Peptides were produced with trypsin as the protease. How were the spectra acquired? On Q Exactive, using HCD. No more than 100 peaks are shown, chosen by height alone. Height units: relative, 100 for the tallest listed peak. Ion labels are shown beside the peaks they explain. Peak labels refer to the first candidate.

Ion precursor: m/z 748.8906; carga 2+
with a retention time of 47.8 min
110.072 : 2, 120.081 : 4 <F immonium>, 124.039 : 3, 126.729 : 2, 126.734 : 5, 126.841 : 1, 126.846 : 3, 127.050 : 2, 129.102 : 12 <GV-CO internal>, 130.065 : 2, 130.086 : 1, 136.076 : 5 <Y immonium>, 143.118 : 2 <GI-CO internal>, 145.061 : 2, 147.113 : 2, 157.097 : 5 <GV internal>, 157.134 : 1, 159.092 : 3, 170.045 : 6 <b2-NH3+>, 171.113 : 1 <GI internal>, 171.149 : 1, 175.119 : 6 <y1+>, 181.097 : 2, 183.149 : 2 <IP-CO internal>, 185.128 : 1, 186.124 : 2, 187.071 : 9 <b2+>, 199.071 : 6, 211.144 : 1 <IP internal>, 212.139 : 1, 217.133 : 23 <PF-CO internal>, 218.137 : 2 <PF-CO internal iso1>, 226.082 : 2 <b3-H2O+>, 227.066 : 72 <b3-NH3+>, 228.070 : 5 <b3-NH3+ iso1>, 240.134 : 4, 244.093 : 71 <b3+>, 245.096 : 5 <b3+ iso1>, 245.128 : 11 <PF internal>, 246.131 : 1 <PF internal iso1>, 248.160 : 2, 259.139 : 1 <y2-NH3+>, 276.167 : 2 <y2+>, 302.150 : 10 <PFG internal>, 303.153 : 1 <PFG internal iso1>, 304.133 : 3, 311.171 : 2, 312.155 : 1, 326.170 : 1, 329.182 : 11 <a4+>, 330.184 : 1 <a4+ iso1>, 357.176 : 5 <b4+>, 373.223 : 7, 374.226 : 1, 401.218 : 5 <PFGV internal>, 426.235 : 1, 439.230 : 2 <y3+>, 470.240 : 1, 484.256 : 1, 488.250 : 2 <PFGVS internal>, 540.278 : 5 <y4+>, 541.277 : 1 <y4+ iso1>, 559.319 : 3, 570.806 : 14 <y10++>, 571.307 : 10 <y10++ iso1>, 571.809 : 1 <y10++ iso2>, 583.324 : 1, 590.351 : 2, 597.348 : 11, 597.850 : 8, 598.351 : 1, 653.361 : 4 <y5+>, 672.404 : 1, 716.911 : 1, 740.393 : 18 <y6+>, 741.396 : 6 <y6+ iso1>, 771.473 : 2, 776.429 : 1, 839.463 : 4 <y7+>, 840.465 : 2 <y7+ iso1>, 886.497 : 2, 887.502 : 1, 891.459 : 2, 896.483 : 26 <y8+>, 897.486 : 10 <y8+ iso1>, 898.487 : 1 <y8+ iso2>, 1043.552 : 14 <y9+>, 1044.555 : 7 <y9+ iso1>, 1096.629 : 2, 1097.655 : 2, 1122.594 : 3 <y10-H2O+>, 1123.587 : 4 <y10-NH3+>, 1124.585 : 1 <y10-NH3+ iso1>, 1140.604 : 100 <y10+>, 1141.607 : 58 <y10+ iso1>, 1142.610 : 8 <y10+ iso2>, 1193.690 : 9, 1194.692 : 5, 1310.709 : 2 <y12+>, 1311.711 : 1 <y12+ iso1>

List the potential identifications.
AN(+0.98)GIPFGVSITYTR, probability 90%

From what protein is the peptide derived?
Fe-S oxidoreductase (COPRO5265_1239, B5Y9U8, Coprothermobacter proteolyticus), residues 238 to 251.

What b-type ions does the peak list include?
b2, b3 and b4.

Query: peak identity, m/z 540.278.
It is y4+ at m/z 540.278: the last 4 residues (TYTR), charge 1+.